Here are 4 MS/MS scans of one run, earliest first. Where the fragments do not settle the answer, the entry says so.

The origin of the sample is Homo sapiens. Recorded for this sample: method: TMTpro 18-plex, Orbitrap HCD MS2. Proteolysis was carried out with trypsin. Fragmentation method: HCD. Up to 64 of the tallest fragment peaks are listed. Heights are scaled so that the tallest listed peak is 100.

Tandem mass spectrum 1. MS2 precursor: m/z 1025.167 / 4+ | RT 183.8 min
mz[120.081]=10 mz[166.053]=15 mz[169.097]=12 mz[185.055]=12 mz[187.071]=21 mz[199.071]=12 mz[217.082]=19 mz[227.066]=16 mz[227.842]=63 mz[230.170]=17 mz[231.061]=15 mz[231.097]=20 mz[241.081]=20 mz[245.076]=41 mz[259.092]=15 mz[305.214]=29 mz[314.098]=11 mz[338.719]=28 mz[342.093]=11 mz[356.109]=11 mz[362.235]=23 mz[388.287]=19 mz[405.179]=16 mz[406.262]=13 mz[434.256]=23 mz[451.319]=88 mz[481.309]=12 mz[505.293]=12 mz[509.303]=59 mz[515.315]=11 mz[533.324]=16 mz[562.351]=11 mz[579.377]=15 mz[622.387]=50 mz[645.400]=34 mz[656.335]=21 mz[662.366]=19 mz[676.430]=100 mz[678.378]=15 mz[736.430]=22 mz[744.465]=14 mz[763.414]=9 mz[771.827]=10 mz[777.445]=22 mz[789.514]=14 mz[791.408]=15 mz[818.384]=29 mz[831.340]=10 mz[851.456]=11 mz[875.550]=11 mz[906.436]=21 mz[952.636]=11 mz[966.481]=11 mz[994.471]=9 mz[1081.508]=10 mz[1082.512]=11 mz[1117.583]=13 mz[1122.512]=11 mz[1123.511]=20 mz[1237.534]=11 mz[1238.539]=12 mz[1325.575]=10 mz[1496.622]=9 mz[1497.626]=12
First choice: [TMTpro]-EVEEDSEDEEM[Oxidation]S[Phospho]EDEEDDS[Phospho]SGEEVVIPQK[TMTpro]
Chance of being right: 30%
Competing matches: [TMTpro]-EVEEDSEDEEM[Oxidation]SEDEEDDS[Phospho]S[Phospho]GEEVVIPQK[TMTpro] [30%]; [TMTpro]-EVEEDSEDEEM[Oxidation]S[Phospho]EDEEDDSS[Phospho]GEEVVIPQK[TMTpro] [25%]
Species: Homo sapiens
Fragment matches for the first candidate:
mz[120.081]=10 [unknown] mz[166.053]=15 [unknown] mz[169.097]=12 [unknown] mz[185.055]=12 [unknown] mz[187.071]=21 [unknown] mz[199.071]=12 [unknown] mz[217.082]=19 [unknown] mz[227.066]=16 [unknown] mz[227.842]=63 [unknown] mz[230.170]=17 [unknown] mz[231.061]=15 [unknown] mz[231.097]=20 [unknown] mz[241.081]=20 [unknown] mz[245.076]=41 [unknown] mz[259.092]=15 [unknown] mz[305.214]=29 [cleaved tag] mz[314.098]=11 [unknown] mz[338.719]=28 [y3++] mz[342.093]=11 [unknown] mz[356.109]=11 [unknown] mz[362.235]=23 [unknown] mz[388.287]=19 [unknown] mz[405.179]=16 [unknown] mz[406.262]=13 [a1+] mz[434.256]=23 [b1+] mz[451.319]=88 [y1+] mz[481.309]=12 [unknown] mz[505.293]=12 [unknown] mz[509.303]=59 [unknown] mz[515.315]=11 [b2-H2O+] mz[533.324]=16 [b2+] mz[562.351]=11 [y2-NH3+] mz[579.377]=15 [y2+] mz[622.387]=50 [unknown] mz[645.400]=34 [unknown] mz[656.335]=21 [unknown] mz[662.366]=19 [b3+] mz[676.430]=100 [y3+] mz[678.378]=15 [unknown] mz[736.430]=22 [unknown] mz[744.465]=14 [unknown] mz[763.414]=9 [a4+] mz[771.827]=10 [unknown] mz[777.445]=22 [unknown] mz[789.514]=14 [y4+] mz[791.408]=15 [b4+] mz[818.384]=29 [unknown] mz[831.340]=10 [unknown] mz[851.456]=11 [unknown] mz[875.550]=11 [unknown] mz[906.436]=21 [b5+] mz[952.636]=11 [unknown] mz[966.481]=11 [unknown] mz[994.471]=9 [unknown] mz[1081.508]=10 [unknown] mz[1082.512]=11 [unknown] mz[1117.583]=13 [unknown] mz[1122.512]=11 [b7+] mz[1123.511]=20 [unknown] mz[1237.534]=11 [b8+] mz[1238.539]=12 [b8+ isotope] mz[1325.575]=10 [unknown] mz[1496.622]=9 [unknown] mz[1497.626]=12 [unknown]

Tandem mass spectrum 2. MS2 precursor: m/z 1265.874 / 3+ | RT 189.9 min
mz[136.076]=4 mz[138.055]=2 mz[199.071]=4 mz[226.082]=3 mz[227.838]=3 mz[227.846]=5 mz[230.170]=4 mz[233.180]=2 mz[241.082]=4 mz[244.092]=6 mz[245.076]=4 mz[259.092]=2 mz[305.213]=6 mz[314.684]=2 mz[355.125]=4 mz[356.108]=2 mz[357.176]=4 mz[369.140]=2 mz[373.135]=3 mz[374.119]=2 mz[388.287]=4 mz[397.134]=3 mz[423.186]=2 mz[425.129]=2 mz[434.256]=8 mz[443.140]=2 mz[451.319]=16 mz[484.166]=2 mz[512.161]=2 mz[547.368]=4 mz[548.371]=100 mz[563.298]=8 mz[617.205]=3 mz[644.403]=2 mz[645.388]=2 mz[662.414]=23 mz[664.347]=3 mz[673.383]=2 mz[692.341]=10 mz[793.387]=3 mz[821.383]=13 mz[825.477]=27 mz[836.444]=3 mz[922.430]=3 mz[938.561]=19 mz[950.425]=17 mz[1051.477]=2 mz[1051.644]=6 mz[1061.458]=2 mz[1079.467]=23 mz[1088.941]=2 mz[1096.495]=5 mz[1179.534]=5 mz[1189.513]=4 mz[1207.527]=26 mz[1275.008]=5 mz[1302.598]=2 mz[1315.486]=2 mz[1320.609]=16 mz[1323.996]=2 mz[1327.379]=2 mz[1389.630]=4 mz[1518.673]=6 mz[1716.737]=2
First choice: [TMTpro]-EEEEEEQIS[Phospho]ESES[Phospho]EDEENEIIYNPK[TMTpro]
Chance of being right: 45%
Competing matches: [TMTpro]-EEEEEEQIS[Phospho]ES[Phospho]ESEDEENEIIYNPK[TMTpro] [40%]; [TMTpro]-EEEEEEQISES[Phospho]ES[Phospho]EDEENEIIYNPK[TMTpro] [15%]
Species: Homo sapiens
Fragment matches for the first candidate:
mz[136.076]=4 [imm. Y] mz[138.055]=2 [unknown] mz[199.071]=4 [unknown] mz[226.082]=3 [int EN-H2O] mz[227.838]=3 [unknown] mz[227.846]=5 [unknown] mz[230.170]=4 [unknown] mz[233.180]=2 [unknown] mz[241.082]=4 [int EE-H2O] mz[244.092]=6 [int EN] mz[245.076]=4 [int ED] mz[259.092]=2 [int EE] mz[305.213]=6 [cleaved tag] mz[314.684]=2 [unknown] mz[355.125]=4 [int EEN-H2O] mz[356.108]=2 [int EDE-H2O] mz[357.176]=4 [int NEI] mz[369.140]=2 [unknown] mz[373.135]=3 [int EEN] mz[374.119]=2 [int EDE] mz[388.287]=4 [unknown] mz[397.134]=3 [unknown] mz[423.186]=2 [unknown] mz[425.129]=2 [unknown] mz[434.256]=8 [b1+] mz[443.140]=2 [unknown] mz[451.319]=16 [y1+] mz[484.166]=2 [unknown] mz[512.161]=2 [unknown] mz[547.368]=4 [unknown] mz[548.371]=100 [y2+] mz[563.298]=8 [b2+] mz[617.205]=3 [unknown] mz[644.403]=2 [y3-H2O+] mz[645.388]=2 [y3-NH3+] mz[662.414]=23 [y3+] mz[664.347]=3 [a3+] mz[673.383]=2 [unknown] mz[692.341]=10 [b3+] mz[793.387]=3 [a4+] mz[821.383]=13 [b4+] mz[825.477]=27 [y4+] mz[836.444]=3 [unknown] mz[922.430]=3 [a5+] mz[938.561]=19 [y5+] mz[950.425]=17 [b5+] mz[1051.477]=2 [a6+] mz[1051.644]=6 [y6+] mz[1061.458]=2 [b6-H2O+] mz[1079.467]=23 [b6+] mz[1088.941]=2 [unknown] mz[1096.495]=5 [unknown] mz[1179.534]=5 [a7+] mz[1189.513]=4 [b7-H2O+] mz[1207.527]=26 [b7+] mz[1275.008]=5 [unknown] mz[1302.598]=2 [b8-H2O+] mz[1315.486]=2 [unknown] mz[1320.609]=16 [b8+] mz[1323.996]=2 [unknown] mz[1327.379]=2 [unknown] mz[1389.630]=4 [b9-H3PO4+] mz[1518.673]=6 [b10-H3PO4+] mz[1716.737]=2 [unknown]

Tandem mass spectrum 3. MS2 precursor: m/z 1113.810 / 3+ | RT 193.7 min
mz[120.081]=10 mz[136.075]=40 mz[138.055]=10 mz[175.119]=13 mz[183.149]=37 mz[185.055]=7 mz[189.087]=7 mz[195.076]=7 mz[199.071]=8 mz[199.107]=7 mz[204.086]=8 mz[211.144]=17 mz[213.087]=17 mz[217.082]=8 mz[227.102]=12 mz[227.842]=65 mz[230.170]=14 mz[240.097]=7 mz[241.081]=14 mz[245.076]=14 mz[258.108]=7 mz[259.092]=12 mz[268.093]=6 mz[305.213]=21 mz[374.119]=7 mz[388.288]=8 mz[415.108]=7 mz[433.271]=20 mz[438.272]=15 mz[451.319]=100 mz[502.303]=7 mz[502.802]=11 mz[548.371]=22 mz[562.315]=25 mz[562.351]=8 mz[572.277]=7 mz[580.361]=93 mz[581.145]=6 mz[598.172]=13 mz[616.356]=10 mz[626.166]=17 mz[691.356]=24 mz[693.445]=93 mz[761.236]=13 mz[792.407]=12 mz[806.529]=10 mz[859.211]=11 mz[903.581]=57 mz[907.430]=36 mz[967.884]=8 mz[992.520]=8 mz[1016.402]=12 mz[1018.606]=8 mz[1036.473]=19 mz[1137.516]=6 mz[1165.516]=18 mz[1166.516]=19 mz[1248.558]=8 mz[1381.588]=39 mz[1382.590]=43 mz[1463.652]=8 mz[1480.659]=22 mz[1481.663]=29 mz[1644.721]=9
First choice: [TMTpro]-QEETDEETDVYS[Phospho]NS[Phospho]DDDPILEK[TMTpro]
Chance of being right: 60%
Competing matches: [TMTpro]-QEETDEETDVY[Phospho]S[Phospho]NSDDDPILEK[TMTpro] [20%]; [TMTpro]-QEETDEETDVY[Phospho]SNS[Phospho]DDDPILEK[TMTpro] [20%]
Species: Homo sapiens
Fragment matches for the first candidate:
mz[120.081]=10 [unknown] mz[136.075]=40 [imm. Y] mz[138.055]=10 [unknown] mz[175.119]=13 [unknown] mz[183.149]=37 [int PI-CO] mz[185.055]=7 [unknown] mz[189.087]=7 [int TD-CO] mz[195.076]=7 [unknown] mz[199.071]=8 [int TD-H2O] mz[199.107]=7 [unknown] mz[204.086]=8 [unknown] mz[211.144]=17 [int PI] mz[213.087]=17 [int DP] mz[217.082]=8 [int TD] mz[227.102]=12 [unknown] mz[227.842]=65 [unknown] mz[230.170]=14 [unknown] mz[240.097]=7 [unknown] mz[241.081]=14 [int EE-H2O] mz[245.076]=14 [int DE] mz[258.108]=7 [unknown] mz[259.092]=12 [int EE] mz[268.093]=6 [unknown] mz[305.213]=21 [cleaved tag] mz[374.119]=7 [int DEE] mz[388.288]=8 [unknown] mz[415.108]=7 [unknown] mz[433.271]=20 [b1+] mz[438.272]=15 [unknown] mz[451.319]=100 [y1+] mz[502.303]=7 [unknown] mz[502.802]=11 [unknown] mz[548.371]=22 [unknown] mz[562.315]=25 [b2+] mz[562.351]=8 [y2-H2O+] mz[572.277]=7 [unknown] mz[580.361]=93 [y2+] mz[581.145]=6 [unknown] mz[598.172]=13 [unknown] mz[616.356]=10 [unknown] mz[626.166]=17 [unknown] mz[691.356]=24 [b3+] mz[693.445]=93 [y3+] mz[761.236]=13 [unknown] mz[792.407]=12 [b4+] mz[806.529]=10 [y4+] mz[859.211]=11 [unknown] mz[903.581]=57 [y5+] mz[907.430]=36 [b5+] mz[967.884]=8 [unknown] mz[992.520]=8 [unknown] mz[1016.402]=12 [unknown] mz[1018.606]=8 [y6+] mz[1036.473]=19 [b6+] mz[1137.516]=6 [a7+] mz[1165.516]=18 [b7+] mz[1166.516]=19 [b7+ isotope] mz[1248.558]=8 [b8-H2O+] mz[1381.588]=39 [b9+] mz[1382.590]=43 [b9+ isotope] mz[1463.652]=8 [unknown] mz[1480.659]=22 [b10+] mz[1481.663]=29 [b10+ isotope] mz[1644.721]=9 [unknown]

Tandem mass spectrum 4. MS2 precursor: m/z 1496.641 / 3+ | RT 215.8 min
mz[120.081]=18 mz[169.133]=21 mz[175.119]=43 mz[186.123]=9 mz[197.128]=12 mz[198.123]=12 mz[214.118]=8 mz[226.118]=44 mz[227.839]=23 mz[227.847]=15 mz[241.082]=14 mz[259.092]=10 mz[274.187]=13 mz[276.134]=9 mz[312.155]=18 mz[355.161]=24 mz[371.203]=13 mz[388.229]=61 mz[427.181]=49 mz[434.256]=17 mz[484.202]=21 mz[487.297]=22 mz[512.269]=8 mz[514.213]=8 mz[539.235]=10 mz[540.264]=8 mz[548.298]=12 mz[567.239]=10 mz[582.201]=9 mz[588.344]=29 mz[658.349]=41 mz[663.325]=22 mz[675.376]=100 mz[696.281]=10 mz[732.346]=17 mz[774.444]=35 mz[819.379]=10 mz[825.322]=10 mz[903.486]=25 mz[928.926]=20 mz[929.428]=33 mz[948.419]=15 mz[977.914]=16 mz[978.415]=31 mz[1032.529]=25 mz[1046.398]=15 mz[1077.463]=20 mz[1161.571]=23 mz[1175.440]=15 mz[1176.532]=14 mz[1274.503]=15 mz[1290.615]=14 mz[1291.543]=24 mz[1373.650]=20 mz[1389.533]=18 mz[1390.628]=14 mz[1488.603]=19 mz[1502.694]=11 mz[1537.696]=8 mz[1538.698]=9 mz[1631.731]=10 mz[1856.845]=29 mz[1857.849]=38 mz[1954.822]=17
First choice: [TMTpro]-ENDS[Phospho]SEEVDVFQGSSPVDDIPQEET[Phospho]EEEEVSTVNVR
Chance of being right: 70%
Competing matches: [TMTpro]-ENDSS[Phospho]EEVDVFQGSSPVDDIPQEET[Phospho]EEEEVSTVNVR [25%]
Species: Homo sapiens
Fragment matches for the first candidate:
mz[120.081]=18 [imm. F] mz[169.133]=21 [int PV-CO] mz[175.119]=43 [y1+] mz[186.123]=9 [int VN-CO] mz[197.128]=12 [int PV] mz[198.123]=12 [int PQ-CO] mz[214.118]=8 [int VN] mz[226.118]=44 [int PQ] mz[227.839]=23 [unknown] mz[227.847]=15 [unknown] mz[241.082]=14 [int EE-H2O] mz[259.092]=10 [int EE] mz[274.187]=13 [y2+] mz[276.134]=9 [int FQ] mz[312.155]=18 [int PVD] mz[355.161]=24 [int PQE] mz[371.203]=13 [y3-NH3+] mz[388.229]=61 [y3+] mz[427.181]=49 [int PVDD] mz[434.256]=17 [b1+] mz[484.202]=21 [int PQEE] mz[487.297]=22 [y4+] mz[512.269]=8 [unknown] mz[514.213]=8 [unknown] mz[539.235]=10 [unknown] mz[540.264]=8 [int PVDDI] mz[548.298]=12 [b2+] mz[567.239]=10 [unknown] mz[582.201]=9 [unknown] mz[588.344]=29 [y5+] mz[658.349]=41 [y6-NH3+] mz[663.325]=22 [b3+] mz[675.376]=100 [y6+] mz[696.281]=10 [unknown] mz[732.346]=17 [b4-H3PO4+] mz[774.444]=35 [y7+] mz[819.379]=10 [b5-H3PO4+] mz[825.322]=10 [unknown] mz[903.486]=25 [y8+] mz[928.926]=20 [y16-H3PO4++] mz[929.428]=33 [y16-H3PO4++ isotope] mz[948.419]=15 [b6-H3PO4+] mz[977.914]=16 [y16++] mz[978.415]=31 [y16++ isotope] mz[1032.529]=25 [y9+] mz[1046.398]=15 [b6+] mz[1077.463]=20 [b7-H3PO4+] mz[1161.571]=23 [y10+] mz[1175.440]=15 [b7+] mz[1176.532]=14 [b8-H3PO4+] mz[1274.503]=15 [b8+] mz[1290.615]=14 [y11+] mz[1291.543]=24 [unknown] mz[1373.650]=20 [y12-H3PO4+] mz[1389.533]=18 [b9+] mz[1390.628]=14 [b10-H3PO4+] mz[1488.603]=19 [b10+] mz[1502.694]=11 [y13-H3PO4+] mz[1537.696]=8 [b11-H3PO4+] mz[1538.698]=9 [b11-H3PO4+ isotope] mz[1631.731]=10 [y14-H3PO4+] mz[1856.845]=29 [y16-H3PO4+] mz[1857.849]=38 [y16-H3PO4+ isotope] mz[1954.822]=17 [y16+]